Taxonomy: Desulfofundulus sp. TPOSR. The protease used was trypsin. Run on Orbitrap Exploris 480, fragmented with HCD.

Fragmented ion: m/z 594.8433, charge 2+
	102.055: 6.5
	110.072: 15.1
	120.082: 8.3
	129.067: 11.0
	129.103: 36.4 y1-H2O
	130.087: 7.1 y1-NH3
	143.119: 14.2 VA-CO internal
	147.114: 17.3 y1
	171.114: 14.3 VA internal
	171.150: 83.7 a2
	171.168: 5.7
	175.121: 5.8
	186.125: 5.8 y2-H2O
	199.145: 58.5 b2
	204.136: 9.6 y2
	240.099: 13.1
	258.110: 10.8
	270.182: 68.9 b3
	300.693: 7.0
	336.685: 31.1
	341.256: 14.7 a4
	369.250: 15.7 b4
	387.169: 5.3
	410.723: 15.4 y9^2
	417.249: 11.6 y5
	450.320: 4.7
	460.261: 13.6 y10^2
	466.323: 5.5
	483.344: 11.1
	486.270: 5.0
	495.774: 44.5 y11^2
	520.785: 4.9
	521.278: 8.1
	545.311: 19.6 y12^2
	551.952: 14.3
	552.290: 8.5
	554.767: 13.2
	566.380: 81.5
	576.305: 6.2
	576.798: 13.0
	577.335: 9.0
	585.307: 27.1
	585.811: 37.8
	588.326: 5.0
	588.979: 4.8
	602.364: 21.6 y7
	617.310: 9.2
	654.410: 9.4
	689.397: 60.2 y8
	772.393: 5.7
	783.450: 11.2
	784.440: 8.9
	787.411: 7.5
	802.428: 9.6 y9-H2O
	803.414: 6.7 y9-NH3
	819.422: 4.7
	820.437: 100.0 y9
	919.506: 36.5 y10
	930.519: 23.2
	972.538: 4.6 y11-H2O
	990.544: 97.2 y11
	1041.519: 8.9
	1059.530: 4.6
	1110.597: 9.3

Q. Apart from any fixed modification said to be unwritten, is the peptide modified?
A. No modification to report.

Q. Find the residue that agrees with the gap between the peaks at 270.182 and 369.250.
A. The gap amounts to 99.068; the matching residue is valine (V) at residue mass 99.068.

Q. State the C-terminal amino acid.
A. Lysine, K.

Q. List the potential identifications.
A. VVAVMSGKGGVGK (prob. 0.99)

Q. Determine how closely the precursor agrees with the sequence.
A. Taking 594.8421 as the calculated m/z, the error equals +2.0 ppm.

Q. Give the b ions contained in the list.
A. b2, b3 and b4.